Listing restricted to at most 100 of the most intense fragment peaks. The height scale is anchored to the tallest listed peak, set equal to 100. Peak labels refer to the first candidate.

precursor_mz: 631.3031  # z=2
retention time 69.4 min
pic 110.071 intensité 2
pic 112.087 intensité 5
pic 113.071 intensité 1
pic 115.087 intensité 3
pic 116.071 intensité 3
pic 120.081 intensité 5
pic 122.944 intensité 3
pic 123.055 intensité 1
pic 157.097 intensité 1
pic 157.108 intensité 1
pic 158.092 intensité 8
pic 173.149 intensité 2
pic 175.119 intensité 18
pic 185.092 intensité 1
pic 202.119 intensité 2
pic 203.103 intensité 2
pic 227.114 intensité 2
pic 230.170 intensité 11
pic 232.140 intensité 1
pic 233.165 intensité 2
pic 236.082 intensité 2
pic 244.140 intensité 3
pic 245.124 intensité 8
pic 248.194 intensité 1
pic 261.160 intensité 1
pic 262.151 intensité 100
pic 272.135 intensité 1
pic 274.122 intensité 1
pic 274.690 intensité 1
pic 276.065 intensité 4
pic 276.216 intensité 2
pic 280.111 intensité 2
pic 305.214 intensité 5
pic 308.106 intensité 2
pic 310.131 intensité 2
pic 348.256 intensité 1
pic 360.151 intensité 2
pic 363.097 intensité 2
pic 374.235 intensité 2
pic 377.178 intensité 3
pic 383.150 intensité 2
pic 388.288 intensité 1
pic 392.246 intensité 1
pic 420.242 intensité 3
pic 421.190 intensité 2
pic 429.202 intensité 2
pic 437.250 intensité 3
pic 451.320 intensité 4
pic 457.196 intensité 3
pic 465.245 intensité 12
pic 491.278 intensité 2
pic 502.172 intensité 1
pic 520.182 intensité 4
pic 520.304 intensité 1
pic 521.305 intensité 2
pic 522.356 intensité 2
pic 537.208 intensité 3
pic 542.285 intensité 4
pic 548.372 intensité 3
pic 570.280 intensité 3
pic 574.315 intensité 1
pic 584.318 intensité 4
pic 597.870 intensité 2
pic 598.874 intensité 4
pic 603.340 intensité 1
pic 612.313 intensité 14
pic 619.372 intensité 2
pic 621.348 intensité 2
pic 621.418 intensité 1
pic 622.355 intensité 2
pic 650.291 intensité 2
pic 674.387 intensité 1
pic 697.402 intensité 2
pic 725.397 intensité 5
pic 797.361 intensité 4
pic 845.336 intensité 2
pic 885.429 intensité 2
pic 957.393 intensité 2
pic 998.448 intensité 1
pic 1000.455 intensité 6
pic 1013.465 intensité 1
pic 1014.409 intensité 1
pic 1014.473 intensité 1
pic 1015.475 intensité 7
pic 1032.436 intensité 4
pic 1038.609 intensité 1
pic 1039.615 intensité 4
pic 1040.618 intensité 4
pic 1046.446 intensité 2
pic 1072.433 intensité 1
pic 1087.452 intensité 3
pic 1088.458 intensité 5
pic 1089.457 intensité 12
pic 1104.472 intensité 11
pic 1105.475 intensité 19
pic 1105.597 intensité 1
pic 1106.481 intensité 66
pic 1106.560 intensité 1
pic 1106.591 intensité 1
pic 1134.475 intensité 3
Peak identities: 175.119: y1, 262.151: y2, 377.178: y3, 537.208: y4, 650.291: y5, 797.361: y6, 465.245: b1, 612.313: b2, 725.397: b3, 885.429: b4, 1000.455: b5, 157.108: y1-H2O, 158.092: y1-NH3, 244.140: y2-H2O, 245.124: y2-NH3, 360.151: y3-NH3, 520.182: y4-NH3, 437.250: a1, 584.318: a2, 697.402: a3, 233.165: internal FL-CO, 261.160: internal FL, 274.122: internal LC(cam), 276.065: internal C(cam)D, 363.097: internal C(cam)DS, 421.190: internal FLC(cam), 112.087: imm(R-NH3), 120.081: imm(F), 305.214: whole tag
Candidates:
1) (tmtpro)-C(cam)FLC(cam)DSR - good
2) (tmtpro)-C(cam)FIC(cam)DSR - speculative
Mods: a TMTpro tag on the N-terminus, carbamidomethylation on C1 and carbamidomethylation on C4
Formula: C46[13C]7H85N13[15N]2O16S2
Precursor error: +0.1 ppm
Bonds covered: 6 of 6
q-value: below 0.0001
Precursor neutral mass: 1260.592 Da

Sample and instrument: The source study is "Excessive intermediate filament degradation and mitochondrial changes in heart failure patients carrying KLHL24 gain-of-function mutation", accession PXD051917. Sample from Homo sapiens. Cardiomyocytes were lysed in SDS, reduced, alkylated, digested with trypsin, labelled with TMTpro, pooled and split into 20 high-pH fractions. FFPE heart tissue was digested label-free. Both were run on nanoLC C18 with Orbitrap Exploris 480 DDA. Digestion was done with trypsin. Run on Orbitrap Exploris 480, fragmented with HCD.